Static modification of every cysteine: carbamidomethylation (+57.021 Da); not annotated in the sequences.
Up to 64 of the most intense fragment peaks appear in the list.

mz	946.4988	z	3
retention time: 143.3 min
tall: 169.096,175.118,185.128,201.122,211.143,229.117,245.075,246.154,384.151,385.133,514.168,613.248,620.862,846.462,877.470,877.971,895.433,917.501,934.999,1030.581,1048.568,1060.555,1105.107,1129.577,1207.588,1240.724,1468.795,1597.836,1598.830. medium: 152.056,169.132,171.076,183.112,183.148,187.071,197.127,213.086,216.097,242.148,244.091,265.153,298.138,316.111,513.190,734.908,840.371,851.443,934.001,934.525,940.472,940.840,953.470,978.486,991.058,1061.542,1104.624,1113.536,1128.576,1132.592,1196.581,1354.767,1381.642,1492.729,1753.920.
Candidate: QSADEVLDLLGVENNPILATAKELER
Probability correct: 90%
Lower-ranked matches: -
Calculated monoisotopic mass: 2836.4818 Da
Explained intensity: 67%
Protein match: Citrate synthase (gltA, Q5LRH1)
Protein's organism: Ruegeria pomeroyi
Peak identities:
- 175.118: y1
- 183.148: PI-CO internal
- 185.128: LA internal
- 187.071: AD internal
- 201.122: EV-CO internal
- 211.143: PI internal
- 216.097: b2
- 229.117: EV internal
- 244.091: EN internal
- 245.075: DE internal
- 316.111: ADE internal
- 384.151: b4-H2O
- 385.133: b4-NH3
- 513.190: b5-H2O
- 514.168: b5-NH3
- 613.248: b6-NH3
- 620.862: y11 2+
- 734.908: y13 2+
- 840.371: b8-H2O
- 846.462: y7
- 877.470: y16 2+
- 877.971: y16 2+ iso1
- 917.501: y8
- 934.001: y17 2+
- 940.840: parent-NH3 3+
- 953.470: b9-H2O
- 1030.581: y9
- 1104.624: y20 2+
- 1240.724: y11
- 1354.767: y12
- 1468.795: y13
- 1597.836: y14
- 1598.830: y14 iso1
- 1753.920: y16

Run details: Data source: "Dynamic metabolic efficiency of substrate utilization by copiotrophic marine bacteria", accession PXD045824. The study's record names Alteromonas macleodii and Ruegeria pomeroyi DSS-3. The protease here was trypsin. Note that the instrument was Orbitrap Fusion.